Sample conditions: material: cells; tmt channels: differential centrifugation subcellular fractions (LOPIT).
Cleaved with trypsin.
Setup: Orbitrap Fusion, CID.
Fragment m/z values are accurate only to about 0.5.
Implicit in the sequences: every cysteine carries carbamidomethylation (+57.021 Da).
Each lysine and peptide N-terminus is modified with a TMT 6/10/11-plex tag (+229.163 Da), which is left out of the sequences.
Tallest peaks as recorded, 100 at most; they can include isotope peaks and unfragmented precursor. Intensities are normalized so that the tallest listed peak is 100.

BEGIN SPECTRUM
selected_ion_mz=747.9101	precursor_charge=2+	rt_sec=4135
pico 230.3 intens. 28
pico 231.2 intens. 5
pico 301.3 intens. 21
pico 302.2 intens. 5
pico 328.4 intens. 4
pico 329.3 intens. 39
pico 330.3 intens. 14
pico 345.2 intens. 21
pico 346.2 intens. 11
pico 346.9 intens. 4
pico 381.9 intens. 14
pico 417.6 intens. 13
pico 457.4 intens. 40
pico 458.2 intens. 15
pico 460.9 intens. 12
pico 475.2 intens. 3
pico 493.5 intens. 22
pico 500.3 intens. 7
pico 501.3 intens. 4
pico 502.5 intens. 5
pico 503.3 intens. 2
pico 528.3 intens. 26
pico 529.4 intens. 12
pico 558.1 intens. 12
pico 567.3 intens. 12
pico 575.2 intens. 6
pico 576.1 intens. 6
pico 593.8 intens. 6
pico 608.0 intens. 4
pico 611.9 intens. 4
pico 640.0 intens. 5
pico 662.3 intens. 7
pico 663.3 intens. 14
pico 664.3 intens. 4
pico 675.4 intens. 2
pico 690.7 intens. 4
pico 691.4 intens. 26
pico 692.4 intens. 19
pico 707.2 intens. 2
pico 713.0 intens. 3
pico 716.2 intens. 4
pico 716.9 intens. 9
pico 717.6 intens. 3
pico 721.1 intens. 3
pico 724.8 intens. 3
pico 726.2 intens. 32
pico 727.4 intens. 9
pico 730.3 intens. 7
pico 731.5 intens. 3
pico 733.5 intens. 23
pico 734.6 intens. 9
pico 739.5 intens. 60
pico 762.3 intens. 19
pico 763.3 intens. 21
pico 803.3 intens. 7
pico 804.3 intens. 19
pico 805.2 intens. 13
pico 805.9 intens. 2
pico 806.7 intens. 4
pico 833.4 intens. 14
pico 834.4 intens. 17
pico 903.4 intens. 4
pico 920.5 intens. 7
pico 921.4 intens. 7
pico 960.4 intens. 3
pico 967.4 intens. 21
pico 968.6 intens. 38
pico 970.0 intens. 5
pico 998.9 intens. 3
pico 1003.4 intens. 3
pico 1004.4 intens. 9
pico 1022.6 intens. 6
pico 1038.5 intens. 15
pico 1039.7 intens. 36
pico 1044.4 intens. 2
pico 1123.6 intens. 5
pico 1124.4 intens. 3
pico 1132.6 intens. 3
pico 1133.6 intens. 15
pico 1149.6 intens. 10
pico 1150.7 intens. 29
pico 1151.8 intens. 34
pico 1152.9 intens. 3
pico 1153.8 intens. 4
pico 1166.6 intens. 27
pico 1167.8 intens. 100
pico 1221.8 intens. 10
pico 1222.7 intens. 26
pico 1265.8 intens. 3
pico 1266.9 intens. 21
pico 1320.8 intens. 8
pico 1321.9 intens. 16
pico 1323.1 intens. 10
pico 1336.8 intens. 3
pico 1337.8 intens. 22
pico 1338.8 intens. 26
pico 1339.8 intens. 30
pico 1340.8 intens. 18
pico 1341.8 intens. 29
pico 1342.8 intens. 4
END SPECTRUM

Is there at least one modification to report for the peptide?
No modification to report.

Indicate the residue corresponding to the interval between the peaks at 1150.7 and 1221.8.
The spacing of 71.1 matches alanine (A), whose residue mass is 71.0.

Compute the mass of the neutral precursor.
Result 1493.806 Da; calc: (m/z − 1.00728) × 2.

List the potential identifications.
{"VQAYAASTEAVR": "very strong"}

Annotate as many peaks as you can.
345.2 is y3; 662.3 is y6; 733.5 is y7; 804.3 is y8; 967.4 is y9; 1038.5 is y10; 1166.6 is y11; 329.3 is b1; 457.4 is b2; 528.3 is b3; 691.4 is b4; 920.5 is b7; 1150.7 is b9; 1221.8 is b10; 1320.8 is b11; 1149.6 is y11-NH3; 1132.6 is b9-H2O; 1133.6 is b9-NH3; 301.3 is a1; 500.3 is a3; 458.2 is b2 13C; 529.4 is b3 13C; 734.6 is y7 13C; 805.2 is y8 13C

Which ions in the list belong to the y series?
y3, y6, y7, y8, y9, y10 and y11.

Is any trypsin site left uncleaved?
No missed sites.

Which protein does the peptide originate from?
COMPASS component SPP1 (PAPYR_6242, A0ABQ8UI68), residues 229 to 240; number of other genes with the same peptide: 1.

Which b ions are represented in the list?
b1, b2, b3, b4, b7, b9, b10 and b11.